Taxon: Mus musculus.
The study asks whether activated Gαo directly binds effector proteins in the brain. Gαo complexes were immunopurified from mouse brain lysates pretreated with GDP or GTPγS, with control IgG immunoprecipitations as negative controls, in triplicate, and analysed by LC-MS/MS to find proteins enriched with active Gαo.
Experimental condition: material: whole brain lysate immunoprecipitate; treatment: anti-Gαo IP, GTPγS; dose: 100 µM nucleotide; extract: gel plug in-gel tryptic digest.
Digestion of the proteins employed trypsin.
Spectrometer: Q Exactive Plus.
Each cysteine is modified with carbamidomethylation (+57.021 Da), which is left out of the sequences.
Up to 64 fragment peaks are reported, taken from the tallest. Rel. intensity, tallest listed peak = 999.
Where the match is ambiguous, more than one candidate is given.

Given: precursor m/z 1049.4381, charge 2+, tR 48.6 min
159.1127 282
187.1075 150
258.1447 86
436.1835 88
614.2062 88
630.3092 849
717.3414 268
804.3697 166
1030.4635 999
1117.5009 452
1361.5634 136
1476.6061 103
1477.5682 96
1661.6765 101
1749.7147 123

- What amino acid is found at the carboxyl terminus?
  Lysine, i.e. K.

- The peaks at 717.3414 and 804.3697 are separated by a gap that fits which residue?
  The peaks are 87.0283 apart, matching serine (S) with residue mass 87.0320.

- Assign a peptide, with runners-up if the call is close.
  SVYSGQDDESPESSPEEQK (confident)

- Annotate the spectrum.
  159.11 (a2); 187.11 (b2); 258.14 (y2-17); 436.18 (int(YSGQ)); 630.31 (y5); 717.34 (y6); 804.37 (y7); 1030.46 (y9); 1117.50 (y10); 1361.56 (y12); 1476.61 (y13); 1661.68 (y15)

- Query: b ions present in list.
  b2.

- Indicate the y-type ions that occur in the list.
  y5, y6, y7, y9, y10, y12, y13 and y15.

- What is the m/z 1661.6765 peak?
  The peak at m/z 1661.6765 comes from y15, that is, the last 15 residues (GQDDESPESSPEEQK), charge 1+.